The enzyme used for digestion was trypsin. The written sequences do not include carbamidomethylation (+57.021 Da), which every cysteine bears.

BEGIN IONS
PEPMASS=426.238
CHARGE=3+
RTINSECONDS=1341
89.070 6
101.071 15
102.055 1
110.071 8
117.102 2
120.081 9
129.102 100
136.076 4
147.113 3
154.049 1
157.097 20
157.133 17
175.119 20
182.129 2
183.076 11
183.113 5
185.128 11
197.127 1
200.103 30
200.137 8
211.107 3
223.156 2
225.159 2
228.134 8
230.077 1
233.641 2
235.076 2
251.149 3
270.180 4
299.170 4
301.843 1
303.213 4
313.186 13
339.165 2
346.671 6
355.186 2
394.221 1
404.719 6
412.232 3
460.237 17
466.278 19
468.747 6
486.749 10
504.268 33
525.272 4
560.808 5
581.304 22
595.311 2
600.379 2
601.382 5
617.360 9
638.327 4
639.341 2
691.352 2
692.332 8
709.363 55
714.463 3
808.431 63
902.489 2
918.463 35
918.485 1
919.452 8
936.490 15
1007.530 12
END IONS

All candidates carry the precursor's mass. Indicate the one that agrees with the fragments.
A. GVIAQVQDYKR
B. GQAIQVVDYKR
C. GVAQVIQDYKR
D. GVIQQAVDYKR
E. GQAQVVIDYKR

The peptide is GVIAQVQDYKR (A). b and y ions that find a matching peak: 16 for A, 5 for B, 10 for C, 10 for D and 5 for E.

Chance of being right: 0.99
Peak assignments: [(101.071, "imm. Q"), (129.102, "a2"), (136.076, "imm. Y"), (157.097, "b2"), (157.133, "int. IA-CO"), (175.119, "y1"), (185.128, "int. IA"), (200.103, "int. AQ"), (228.134, "int. QV"), (233.641, "y3²⁺"), (270.180, "b3"), (299.170, "int. AQV"), (303.213, "y2"), (313.186, "int. IAQ"), (346.671, "y5-NH3²⁺"), (355.186, "y5²⁺"), (404.719, "y6²⁺"), (460.237, "y7-NH3²⁺"), (466.278, "y3"), (468.747, "y7²⁺"), (504.268, "y8²⁺"), (560.808, "y9²⁺"), (581.304, "y4"), (691.352, "y5-H2O"), (692.332, "y5-NH3"), (709.363, "y5"), (808.431, "y6"), (918.485, "y7-H2O"), (936.490, "y7"), (1007.530, "y8")]